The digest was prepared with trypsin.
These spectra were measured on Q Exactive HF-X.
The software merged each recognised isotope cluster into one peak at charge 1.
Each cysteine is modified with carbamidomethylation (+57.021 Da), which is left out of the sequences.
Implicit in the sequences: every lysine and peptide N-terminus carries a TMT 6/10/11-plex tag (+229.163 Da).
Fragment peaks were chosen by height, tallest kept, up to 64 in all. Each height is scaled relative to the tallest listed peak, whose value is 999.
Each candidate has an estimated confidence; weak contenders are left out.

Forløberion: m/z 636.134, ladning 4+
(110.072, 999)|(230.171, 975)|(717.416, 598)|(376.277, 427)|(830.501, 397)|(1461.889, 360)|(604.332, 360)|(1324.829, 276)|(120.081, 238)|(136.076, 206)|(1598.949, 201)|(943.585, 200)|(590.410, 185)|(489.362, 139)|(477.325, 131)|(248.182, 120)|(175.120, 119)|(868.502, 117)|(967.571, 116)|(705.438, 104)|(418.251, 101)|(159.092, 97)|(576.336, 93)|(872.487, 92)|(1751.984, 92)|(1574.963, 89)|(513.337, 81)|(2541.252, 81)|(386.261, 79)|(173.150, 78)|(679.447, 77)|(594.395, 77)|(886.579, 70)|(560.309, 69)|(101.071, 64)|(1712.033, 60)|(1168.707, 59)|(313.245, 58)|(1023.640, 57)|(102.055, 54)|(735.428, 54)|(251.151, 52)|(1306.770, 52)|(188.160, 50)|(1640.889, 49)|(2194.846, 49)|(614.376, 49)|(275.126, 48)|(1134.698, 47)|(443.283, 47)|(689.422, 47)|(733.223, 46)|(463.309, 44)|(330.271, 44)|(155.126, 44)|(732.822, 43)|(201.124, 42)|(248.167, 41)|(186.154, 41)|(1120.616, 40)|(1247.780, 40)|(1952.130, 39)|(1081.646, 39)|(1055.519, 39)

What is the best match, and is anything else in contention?
STWLILHHKVYDLTK
Confidence: 99%

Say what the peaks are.
376.277 is y1, 477.325 is y2, 590.410 is y3, 705.438 is y4, 868.502 is y5, 967.571 is y6, 1324.829 is y7, 1461.889 is y8, 1598.949 is y9, 1712.033 is y10, 418.251 is b2, 604.332 is b3, 717.416 is b4, 830.501 is b5, 943.585 is b6, 1574.963 is b9, 1952.130 is b12, 576.336 is a3, 689.422 is a4, 251.151 is int LH, 275.126 is int HH, 594.395 is int HKV, 735.428 is int KVYD, 110.072 is imm(H), 136.076 is imm(Y), 159.092 is imm(W), 230.171 is tag ion